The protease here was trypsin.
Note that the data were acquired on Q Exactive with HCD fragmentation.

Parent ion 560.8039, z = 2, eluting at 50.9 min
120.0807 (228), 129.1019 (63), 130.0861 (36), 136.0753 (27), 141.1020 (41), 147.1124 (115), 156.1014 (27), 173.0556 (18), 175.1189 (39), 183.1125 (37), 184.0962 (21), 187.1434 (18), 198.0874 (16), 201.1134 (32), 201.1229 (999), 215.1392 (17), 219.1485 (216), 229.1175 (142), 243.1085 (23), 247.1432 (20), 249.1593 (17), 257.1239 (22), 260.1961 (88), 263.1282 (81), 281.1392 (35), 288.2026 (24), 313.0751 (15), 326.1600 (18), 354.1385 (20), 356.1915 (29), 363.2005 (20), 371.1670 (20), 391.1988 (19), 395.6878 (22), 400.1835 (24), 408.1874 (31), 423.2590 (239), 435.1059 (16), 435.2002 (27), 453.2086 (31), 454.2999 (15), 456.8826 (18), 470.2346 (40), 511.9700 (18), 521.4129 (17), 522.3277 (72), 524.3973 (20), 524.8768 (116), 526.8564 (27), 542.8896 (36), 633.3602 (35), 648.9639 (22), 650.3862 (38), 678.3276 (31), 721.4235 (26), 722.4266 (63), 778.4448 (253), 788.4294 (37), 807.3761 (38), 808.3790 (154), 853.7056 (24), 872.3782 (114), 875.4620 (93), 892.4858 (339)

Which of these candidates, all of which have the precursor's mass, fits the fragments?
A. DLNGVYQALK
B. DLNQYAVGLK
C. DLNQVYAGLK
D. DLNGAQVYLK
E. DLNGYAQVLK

Answer: D

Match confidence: very strong
Fragment assignments: y1-H2O at 129.1019 | y1-NH3 at 130.0861 | Imm-Y at 136.0753 | y1 at 147.1124 | a2 at 201.1229 | b2 at 229.1175 | internal NGA at 243.1085 | internal GAQ at 257.1239 | y2 at 260.1961 | internal LNGA at 356.1915 | internal NGAQ at 371.1670 | internal QVY at 391.1988 | b4 at 400.1835 | y3 at 423.2590 | b5-H2O at 453.2086 | y4 at 522.3277 | y5-NH3 at 633.3602 | y5 at 650.3862 | y6 at 721.4235 | y7 at 778.4448 | y8-NH3 at 875.4620 | y8 at 892.4858